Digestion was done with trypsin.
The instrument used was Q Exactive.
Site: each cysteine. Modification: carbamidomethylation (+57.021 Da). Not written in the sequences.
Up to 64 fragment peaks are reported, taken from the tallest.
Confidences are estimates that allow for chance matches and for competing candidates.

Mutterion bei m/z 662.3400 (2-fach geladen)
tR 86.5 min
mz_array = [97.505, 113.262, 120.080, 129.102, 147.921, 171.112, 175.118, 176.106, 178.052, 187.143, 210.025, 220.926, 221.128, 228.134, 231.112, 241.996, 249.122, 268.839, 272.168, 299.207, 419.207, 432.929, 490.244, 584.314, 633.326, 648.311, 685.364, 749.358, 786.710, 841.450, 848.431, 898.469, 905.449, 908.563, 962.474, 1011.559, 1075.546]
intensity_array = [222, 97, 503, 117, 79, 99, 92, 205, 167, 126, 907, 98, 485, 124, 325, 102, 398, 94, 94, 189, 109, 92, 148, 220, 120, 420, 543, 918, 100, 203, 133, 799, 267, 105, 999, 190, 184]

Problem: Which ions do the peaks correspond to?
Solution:
y1: 175.118
y2: 272.168
y3: 419.207
y4: 490.244
y6: 648.311
y7: 749.358
y8: 848.431
y9: 905.449
y10: 962.474
y11: 1075.546
b2: 249.122
y6-CH4SO: 584.314
y7-CH4SO: 685.364
y9-CH4SO: 841.450
y10-CH4SO: 898.469
y11-CH4SO: 1011.559
b2-H2O: 231.112
a2: 221.128
IG internal: 171.112
IGG internal: 228.134
immonium F: 120.080

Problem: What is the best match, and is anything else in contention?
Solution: FTIGGVTGTAM[Oxidation]PR, very high, 99%

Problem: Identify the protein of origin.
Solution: Ribosomal protein L7/L12 (ECC02_006777, A0A7J6Y0L3, Trypanosoma cruzi), residues 20 to 32 (not unique: other genes encoding it, 4).

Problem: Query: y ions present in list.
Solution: y1, y2, y3, y4, y6, y7, y8, y9, y10 and y11.

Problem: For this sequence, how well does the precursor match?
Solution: Since the calculated m/z is 662.3399, the error works out to +0.1 ppm.